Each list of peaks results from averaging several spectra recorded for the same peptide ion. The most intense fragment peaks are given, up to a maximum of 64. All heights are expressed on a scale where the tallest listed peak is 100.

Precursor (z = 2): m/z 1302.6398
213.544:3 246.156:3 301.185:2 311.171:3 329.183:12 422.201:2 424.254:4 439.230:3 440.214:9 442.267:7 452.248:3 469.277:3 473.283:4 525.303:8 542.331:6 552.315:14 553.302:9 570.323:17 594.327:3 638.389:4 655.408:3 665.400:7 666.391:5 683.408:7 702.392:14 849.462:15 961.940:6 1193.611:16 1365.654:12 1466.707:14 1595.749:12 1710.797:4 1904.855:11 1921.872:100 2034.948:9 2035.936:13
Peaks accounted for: 246.156 is y2 | 473.283 is y4 | 702.392 is y6 | 849.462 is y7 | 1193.611 is y10 | 1365.654 is y12 | 1466.707 is y13 | 1595.749 is y14 | 1921.872 is y17 | 2034.948 is y18 | 329.183 is b4 | 442.267 is b5 | 570.323 is b6 | 683.408 is b7 | 1904.855 is y17-NH3 | 311.171 is b4-H2O | 424.254 is b5-H2O | 552.315 is b6-H2O | 553.302 is b6-NH3 | 665.400 is b7-H2O | 301.185 is a4 | 542.331 is a6 | 655.408 is a7 | 440.214 is internal LPND | 2035.936 is y18 isotope
Top hit: LTGGLQLPNDETGDCQLFTQNLAR
P(correct): 99%
Modified residues: none | Calculated monoisotopic mass: 2603.2650 Da | Intensity explained: 88% | From protein: D-amino acid dehydrogenase (dadA, P0A6J5) | Position in protein: 186-209 | Species: Escherichia coli | Stretches of unproven order: L1-G4, P8-D10, G13-D14, C15-L17, T19-Q20, N21-L22, A23-R24

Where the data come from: The sample derives from Escherichia coli. The data were collected using HCD fragmentation.